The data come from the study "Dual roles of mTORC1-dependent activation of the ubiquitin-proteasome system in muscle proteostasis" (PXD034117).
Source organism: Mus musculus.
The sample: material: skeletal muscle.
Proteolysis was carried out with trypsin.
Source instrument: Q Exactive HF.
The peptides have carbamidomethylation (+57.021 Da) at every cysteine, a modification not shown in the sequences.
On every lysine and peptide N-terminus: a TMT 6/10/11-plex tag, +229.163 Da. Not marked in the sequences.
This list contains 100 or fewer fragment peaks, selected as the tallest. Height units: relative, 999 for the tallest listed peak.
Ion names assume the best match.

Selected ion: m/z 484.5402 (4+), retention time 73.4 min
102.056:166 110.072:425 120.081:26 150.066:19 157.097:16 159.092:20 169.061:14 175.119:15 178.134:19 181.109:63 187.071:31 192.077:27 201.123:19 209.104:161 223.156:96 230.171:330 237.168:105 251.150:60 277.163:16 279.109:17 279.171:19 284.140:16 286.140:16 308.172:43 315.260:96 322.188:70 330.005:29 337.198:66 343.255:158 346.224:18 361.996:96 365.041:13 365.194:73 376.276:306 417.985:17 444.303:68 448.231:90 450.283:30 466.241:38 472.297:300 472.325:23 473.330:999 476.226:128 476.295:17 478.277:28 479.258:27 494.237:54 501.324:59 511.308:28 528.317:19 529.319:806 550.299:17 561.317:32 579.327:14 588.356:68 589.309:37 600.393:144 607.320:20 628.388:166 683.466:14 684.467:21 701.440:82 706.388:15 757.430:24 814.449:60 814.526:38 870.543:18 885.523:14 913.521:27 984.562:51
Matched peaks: [(376.28, "y1"), (473.33, "y2"), (237.17, "y2^2"), (588.36, "y3"), (701.44, "y4"), (814.53, "y5"), (476.30, "y6^2"), (343.26, "b1"), (472.30, "b2"), (529.32, "b3"), (628.39, "b4"), (757.43, "b5"), (814.45, "b6"), (913.52, "b7"), (984.56, "b8"), (561.32, "b9^2"), (511.31, "b3-H2O"), (315.26, "a1"), (444.30, "a2"), (501.32, "a3"), (600.39, "a4"), (885.52, "a7"), (157.10, "int(GV)"), (169.06, "int(EG-H2O)"), (181.11, "int(AH-CO)"), (187.07, "int(EG)"), (209.10, "int(AH)"), (223.16, "int(HI-CO)"), (251.15, "int(HI)"), (286.14, "int(EGV)"), (308.17, "int(VAH)"), (322.19, "int(AHI)"), (365.19, "int(GVAH)"), (102.06, "E immonium"), (110.07, "H immonium"), (230.17, "tag ion")]
Peptide: LEGVEGVAHIIDPK
Probability: 99%
Calculated monoisotopic mass: 1934.1243 Da; Precursor error: +3.8 ppm; Matched intensity: 83%; Bond coverage: 13 of 13; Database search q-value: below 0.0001; Stretches of unproven order: none